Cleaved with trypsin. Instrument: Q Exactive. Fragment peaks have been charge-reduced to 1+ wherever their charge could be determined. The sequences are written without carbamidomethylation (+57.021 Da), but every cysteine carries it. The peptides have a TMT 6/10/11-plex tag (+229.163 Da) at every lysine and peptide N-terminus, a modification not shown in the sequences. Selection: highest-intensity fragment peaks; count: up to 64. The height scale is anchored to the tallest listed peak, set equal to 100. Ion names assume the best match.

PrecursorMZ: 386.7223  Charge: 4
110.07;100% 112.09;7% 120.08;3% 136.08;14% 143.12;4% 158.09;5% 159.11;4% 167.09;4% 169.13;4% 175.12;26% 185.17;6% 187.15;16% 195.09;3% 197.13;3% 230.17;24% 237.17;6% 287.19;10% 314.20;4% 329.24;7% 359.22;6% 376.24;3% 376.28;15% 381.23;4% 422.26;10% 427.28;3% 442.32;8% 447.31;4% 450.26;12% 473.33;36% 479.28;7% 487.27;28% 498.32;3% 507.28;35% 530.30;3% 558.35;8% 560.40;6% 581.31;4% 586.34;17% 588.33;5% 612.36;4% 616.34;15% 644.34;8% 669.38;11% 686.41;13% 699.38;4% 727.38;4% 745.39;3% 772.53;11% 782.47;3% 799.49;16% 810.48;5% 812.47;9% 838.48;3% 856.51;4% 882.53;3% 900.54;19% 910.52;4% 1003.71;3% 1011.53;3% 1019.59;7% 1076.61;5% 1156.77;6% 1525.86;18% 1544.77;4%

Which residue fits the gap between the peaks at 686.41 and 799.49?
The two peaks differ by 113.08; this matches leucine or isoleucine (L/I), residue mass 113.08.

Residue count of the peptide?
12 residues.

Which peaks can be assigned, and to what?
y1 +R 175.12; y6 686.41; y7 +L 799.49; y8 +T 900.54; b1 +G 287.19; b2 +Y 450.26; b3 +G 507.28; b4 +H 644.34; b5 +T 745.39; y1-NH3 158.09; y2-NH3 314.20; y3-NH3 427.28; y4-NH3 498.32; y5-NH3 612.36; y6-NH3 669.38; y7-NH3 782.47; y8-H2O 882.53; y9-H2O 1019.59; y10-H2O 1076.61; b5-H2O 727.38; b8-H2O 1011.53; a2 422.26; a3 479.28; a4 616.34; GH-CO internal 167.09; GH internal 195.09; imm H 110.07; imm R-NH3 112.09; imm Y 136.08; tag ion 230.17

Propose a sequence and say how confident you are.
GYGHTLGNALRR
Reliability: 0.99

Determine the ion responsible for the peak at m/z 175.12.
At m/z 175.12: y1, corresponding to the last residue (R), charge 1+.

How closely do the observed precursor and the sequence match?
The computed m/z is 386.7218; the error is therefore +1.2 ppm.